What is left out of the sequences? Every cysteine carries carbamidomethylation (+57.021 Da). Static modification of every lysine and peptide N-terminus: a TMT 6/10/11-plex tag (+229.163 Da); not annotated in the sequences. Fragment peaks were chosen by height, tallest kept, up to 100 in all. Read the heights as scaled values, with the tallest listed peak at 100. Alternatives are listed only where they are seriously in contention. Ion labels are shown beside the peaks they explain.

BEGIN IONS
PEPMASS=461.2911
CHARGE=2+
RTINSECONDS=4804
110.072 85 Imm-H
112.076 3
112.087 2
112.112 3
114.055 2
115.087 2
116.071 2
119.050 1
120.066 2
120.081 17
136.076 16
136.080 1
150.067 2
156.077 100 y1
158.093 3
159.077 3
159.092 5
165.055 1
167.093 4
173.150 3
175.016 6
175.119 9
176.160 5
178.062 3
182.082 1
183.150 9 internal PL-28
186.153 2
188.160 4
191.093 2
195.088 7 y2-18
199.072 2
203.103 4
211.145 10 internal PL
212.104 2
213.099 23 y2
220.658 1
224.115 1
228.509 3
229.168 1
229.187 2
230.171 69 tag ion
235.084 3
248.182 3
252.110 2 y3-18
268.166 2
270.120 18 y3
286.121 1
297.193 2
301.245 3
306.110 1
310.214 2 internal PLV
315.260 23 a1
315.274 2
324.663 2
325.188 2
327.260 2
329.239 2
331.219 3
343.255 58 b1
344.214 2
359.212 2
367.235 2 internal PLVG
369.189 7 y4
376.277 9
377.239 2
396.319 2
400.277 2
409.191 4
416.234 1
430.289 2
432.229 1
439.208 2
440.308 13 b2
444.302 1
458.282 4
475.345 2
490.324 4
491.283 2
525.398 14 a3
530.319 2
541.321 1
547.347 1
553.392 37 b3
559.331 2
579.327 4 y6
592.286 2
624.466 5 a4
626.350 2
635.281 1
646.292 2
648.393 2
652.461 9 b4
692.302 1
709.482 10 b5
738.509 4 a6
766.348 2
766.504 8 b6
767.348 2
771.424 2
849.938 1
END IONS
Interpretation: LPLVGGH (98%)
Elemental formula: C40[13C]4H73N10[15N]O10
Measured neutral mass: 920.568 Da
Termini: one end was not made by the enzyme
Order taken from the database: none

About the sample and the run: Source organism: Saccharomyces cerevisiae. Sample conditions: strain: BY4743 (diploid); material: isolated nuclei. Protein digestion was performed with trypsin. Instrument for these spectra: Q Exactive.